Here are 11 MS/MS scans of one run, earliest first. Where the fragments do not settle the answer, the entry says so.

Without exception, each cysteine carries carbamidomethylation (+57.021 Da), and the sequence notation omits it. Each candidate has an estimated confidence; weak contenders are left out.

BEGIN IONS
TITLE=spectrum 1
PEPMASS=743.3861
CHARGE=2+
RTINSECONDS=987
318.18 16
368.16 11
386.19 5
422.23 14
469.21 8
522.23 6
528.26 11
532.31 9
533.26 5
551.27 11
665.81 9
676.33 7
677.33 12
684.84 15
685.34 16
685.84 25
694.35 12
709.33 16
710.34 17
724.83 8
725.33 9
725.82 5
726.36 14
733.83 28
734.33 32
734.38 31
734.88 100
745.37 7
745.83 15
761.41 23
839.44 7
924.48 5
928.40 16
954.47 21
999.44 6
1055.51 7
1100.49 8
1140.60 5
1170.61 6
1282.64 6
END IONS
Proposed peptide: QRPSQEIDTLNGK
Probability correct: 0.99
Calculated mass: 1484.7583 Da | Share of listed intensity explained: 41% | Bonds covered: 6 of 12
Assigned peaks:
318.18	y3
532.31	y5
726.36	b6
839.44	b7
954.47	b8
1055.51	b9
528.26	b9++
1282.64	b11
709.33	b6-NH3
734.38	precursor-H2O++
734.88	precursor-NH3++

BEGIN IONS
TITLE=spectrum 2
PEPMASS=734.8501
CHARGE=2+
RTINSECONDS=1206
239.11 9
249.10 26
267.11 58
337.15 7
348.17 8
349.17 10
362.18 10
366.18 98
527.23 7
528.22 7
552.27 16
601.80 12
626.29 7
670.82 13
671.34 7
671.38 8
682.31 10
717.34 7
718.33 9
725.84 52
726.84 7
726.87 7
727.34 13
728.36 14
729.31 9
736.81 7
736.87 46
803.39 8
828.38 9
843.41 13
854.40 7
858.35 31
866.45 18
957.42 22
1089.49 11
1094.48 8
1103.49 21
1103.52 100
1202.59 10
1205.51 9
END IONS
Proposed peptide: EHVPYHEMAEVK
Probability correct: 0.90
Calculated mass: 1467.6816 Da | Share of listed intensity explained: 58% | Bonds covered: 4 of 11
Assigned peaks:
843.41	y7
1103.52	y9
552.27	y9++
1202.59	y10
601.80	y10++
267.11	b2
366.18	b3
626.29	b5
1094.48	b9
249.10	b2-H2O
348.17	b3-H2O
1205.51	b10-H2O
239.11	a2
725.84	precursor-H2O++
729.31	int(PYHEMA)

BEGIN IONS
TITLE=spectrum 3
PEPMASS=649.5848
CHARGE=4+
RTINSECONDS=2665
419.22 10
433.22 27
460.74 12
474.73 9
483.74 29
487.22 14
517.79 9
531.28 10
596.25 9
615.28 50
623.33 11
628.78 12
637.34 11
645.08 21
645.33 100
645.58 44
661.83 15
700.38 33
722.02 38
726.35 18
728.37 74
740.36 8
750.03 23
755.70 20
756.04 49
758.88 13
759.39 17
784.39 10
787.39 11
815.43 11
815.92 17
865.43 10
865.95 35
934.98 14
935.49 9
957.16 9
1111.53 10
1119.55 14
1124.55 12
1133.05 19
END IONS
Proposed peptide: TRDNQIHTLQDEIARQDETIAK
Probability correct: 0.90
Calculated mass: 2594.3049 Da | Share of listed intensity explained: 83% | Bonds covered: 10 of 21
Assigned peaks:
637.34	y11++
758.88	y13++
815.43	y14++
865.95	y15++
623.33	y16+++
487.22	b4
615.28	b5
728.37	b6
865.43	b7
433.22	b7++
483.74	b8++
661.83	b11++
726.35	b12++
722.02	b18+++
1133.05	b19++
755.70	b19+++
787.39	y7-NH3
474.73	b8-H2O++
531.28	b9-H2O++
1124.55	b19-NH3++
700.38	a6
645.08	precursor-H2O++++
645.33	precursor-NH3++++
645.58	precursor-NH3++++ iso1
756.04	b19+++ iso1
759.39	y13++ iso1
815.92	y14++ iso1

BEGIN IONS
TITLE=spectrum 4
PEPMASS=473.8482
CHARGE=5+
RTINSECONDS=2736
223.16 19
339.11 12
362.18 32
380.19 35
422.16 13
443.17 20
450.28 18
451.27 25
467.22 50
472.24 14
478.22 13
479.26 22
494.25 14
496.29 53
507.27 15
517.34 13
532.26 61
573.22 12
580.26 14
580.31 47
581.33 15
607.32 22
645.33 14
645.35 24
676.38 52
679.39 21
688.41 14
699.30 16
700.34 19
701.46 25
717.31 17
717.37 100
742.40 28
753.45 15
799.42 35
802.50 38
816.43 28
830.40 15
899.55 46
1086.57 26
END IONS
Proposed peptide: HIEVQIIGDHHGNVVHLYER
Probability correct: 0.90
Calculated mass: 2364.2087 Da | Share of listed intensity explained: 40% | Bonds covered: 8 of 19
Assigned peaks:
467.22	y3
580.31	y4
717.37	y5
816.43	y6
1086.57	y9
380.19	b3
479.26	b4
607.32	b5
700.34	y5-NH3
362.18	b3-H2O
223.16	a2
451.27	a4

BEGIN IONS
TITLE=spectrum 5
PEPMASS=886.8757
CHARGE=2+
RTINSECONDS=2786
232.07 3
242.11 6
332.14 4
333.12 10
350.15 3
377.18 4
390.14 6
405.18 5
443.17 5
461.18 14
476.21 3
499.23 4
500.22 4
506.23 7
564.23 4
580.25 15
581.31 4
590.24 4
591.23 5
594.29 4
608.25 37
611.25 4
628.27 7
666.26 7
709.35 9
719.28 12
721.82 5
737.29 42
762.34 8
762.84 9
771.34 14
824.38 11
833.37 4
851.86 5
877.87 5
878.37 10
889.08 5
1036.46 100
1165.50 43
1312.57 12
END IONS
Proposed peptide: ACTQFEPDDEEYIR
Probability correct: 0.99
Calculated mass: 1771.7359 Da | Share of listed intensity explained: 83% | Bonds covered: 7 of 13
Assigned peaks:
709.35	y5
824.38	y6
1036.46	y8
1165.50	y9
1312.57	y10
771.34	y12++
232.07	b2
333.12	b3
461.18	b4
608.25	b5
737.29	b6
762.34	y12-H2O++
443.17	b4-H2O
590.24	b5-H2O
719.28	b6-H2O
580.25	a5
877.87	precursor-H2O++
377.18	int(TQF)
390.14	int(CTQ)
405.18	int(QFE)
506.23	int(TQFE)
762.84	y12-H2O++ iso1
878.37	precursor-H2O++ iso1

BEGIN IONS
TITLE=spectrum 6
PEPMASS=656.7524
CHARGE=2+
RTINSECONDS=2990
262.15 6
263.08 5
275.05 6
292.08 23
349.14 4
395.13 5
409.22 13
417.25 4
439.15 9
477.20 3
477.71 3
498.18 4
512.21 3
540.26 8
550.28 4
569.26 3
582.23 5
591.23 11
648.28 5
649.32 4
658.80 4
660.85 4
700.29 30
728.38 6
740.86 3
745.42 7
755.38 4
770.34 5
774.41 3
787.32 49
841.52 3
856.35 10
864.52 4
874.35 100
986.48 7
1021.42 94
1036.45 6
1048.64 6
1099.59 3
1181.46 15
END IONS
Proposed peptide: MCFSSCMFSR
Probability correct: 0.99
Calculated mass: 1311.4869 Da | Share of listed intensity explained: 76% | Bonds covered: 8 of 9
Assigned peaks:
262.15	y2
409.22	y3
540.26	y4
700.29	y5
787.32	y6
874.35	y7
1021.42	y8
1181.46	y9
591.23	y9++
292.08	b2
439.15	b3
856.35	y7-H2O
582.23	y9-H2O++

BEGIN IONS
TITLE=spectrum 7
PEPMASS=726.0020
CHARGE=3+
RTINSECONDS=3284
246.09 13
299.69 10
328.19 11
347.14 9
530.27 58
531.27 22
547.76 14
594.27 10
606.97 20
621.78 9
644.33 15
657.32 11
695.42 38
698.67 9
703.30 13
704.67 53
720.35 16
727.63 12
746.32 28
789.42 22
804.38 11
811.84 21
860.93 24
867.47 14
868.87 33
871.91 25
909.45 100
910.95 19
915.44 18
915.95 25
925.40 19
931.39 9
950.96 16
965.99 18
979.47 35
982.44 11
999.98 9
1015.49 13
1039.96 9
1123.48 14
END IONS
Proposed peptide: M[+15.9949]AGASEVDIVHSGLEQTMER
Probability correct: 0.90
Calculated mass: 2174.9936 Da | Share of listed intensity explained: 23% | Bonds covered: 5 of 19
Assigned peaks:
594.27	y10++
871.91	y15++
915.44	y16++
950.96	y17++
979.47	y18++
347.14	b4
704.67	precursor-CH4SO+++
915.95	y16++ iso1

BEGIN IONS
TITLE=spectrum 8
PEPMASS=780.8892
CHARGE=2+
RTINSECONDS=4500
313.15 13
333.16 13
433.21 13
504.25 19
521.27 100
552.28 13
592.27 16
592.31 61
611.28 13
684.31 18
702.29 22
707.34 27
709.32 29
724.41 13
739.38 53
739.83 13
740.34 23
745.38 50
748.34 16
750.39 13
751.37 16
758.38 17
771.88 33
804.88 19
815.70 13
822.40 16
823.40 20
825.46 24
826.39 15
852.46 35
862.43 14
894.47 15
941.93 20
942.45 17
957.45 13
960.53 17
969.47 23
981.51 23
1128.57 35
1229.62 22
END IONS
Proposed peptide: APYTFELFAPYNK
Probability correct: 0.99
Calculated mass: 1559.7660 Da | Share of listed intensity explained: 56% | Bonds covered: 8 of 12
Assigned peaks:
521.27	y4
592.31	y5
739.38	y6
852.46	y7
981.51	y8
1128.57	y9
1229.62	y10
745.38	y12++
433.21	b4
709.32	b6
822.40	b7
969.47	b8
504.25	y4-NH3
771.88	precursor-H2O++
751.37	int(PYTFEL)

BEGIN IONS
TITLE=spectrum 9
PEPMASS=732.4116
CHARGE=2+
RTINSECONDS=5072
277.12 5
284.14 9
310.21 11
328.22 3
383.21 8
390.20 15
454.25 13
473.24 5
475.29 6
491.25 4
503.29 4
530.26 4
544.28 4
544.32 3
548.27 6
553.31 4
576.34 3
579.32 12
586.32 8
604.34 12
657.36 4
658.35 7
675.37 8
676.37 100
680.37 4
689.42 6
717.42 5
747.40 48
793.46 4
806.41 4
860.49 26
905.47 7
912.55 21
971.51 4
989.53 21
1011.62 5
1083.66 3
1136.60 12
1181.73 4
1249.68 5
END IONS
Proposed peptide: LTLFELAPPSFTK
Probability correct: 0.99
Calculated mass: 1462.8072 Da | Share of listed intensity explained: 73% | Bonds covered: 7 of 12
Assigned peaks:
579.32	y5
676.37	y6
747.40	y7
860.49	y8
989.53	y9
1136.60	y10
1249.68	y11
328.22	b3
475.29	b4
604.34	b5
717.42	b6
658.35	y6-H2O
971.51	y9-H2O
310.21	b3-H2O
586.32	b5-H2O
576.34	a5
689.42	a6
277.12	int(FE)
390.20	int(LFE)
491.25	int(TLFE)
503.29	int(LFEL)
530.26	int(PPSFT)

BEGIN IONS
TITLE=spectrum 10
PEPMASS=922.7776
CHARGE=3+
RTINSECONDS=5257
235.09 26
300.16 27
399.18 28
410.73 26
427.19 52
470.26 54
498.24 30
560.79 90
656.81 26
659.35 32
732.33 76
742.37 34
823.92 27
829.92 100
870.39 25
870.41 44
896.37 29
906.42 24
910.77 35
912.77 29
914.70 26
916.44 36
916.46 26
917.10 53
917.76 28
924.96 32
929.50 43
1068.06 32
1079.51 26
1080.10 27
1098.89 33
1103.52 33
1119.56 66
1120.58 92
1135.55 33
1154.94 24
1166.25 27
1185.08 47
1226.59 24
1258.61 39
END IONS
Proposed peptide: NHFVIMGIDLWEHAYYPVYENR
Probability correct: 0.60
Assigned peaks:
1103.52	y8
870.41	y13++
399.18	b3
498.24	b4
742.37	b6
235.09	b2-NH3
917.10	precursor-NH3+++

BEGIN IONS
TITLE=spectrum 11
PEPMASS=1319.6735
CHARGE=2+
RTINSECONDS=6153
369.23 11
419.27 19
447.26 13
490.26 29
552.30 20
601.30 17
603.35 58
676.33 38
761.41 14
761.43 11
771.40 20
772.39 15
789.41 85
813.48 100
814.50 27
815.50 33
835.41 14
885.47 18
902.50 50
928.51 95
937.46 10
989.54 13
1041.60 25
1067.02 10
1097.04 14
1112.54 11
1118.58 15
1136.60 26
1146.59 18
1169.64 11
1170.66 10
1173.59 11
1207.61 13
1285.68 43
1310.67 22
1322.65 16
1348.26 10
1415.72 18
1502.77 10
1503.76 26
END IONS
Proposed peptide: YLAVNDIISFSMDQLDPLLDSLR
Probability correct: 0.50
Other possibilities: YLAVNDIISFSMDQLDPLLDSIR, probability 0.50
Assigned peaks for the leading candidate:
490.26	y4
603.35	y5
813.48	y7
928.51	y8
1041.60	y9
1169.64	y10
1415.72	y12
1502.77	y13
447.26	b4
676.33	b6
789.41	b7
902.50	b8
989.54	b9
1136.60	b10
771.40	b7-H2O
772.39	b7-NH3
885.47	b8-NH3
1118.58	b10-H2O
419.27	a4
1310.67	precursor-H2O++

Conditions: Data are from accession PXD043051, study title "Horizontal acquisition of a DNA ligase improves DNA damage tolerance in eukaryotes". The sample analysed here came from Adineta vaga. Recorded for this sample: material: whole animal soluble protein extract. The enzyme used for digestion was trypsin. The mass spectrometer was timsTOF Pro.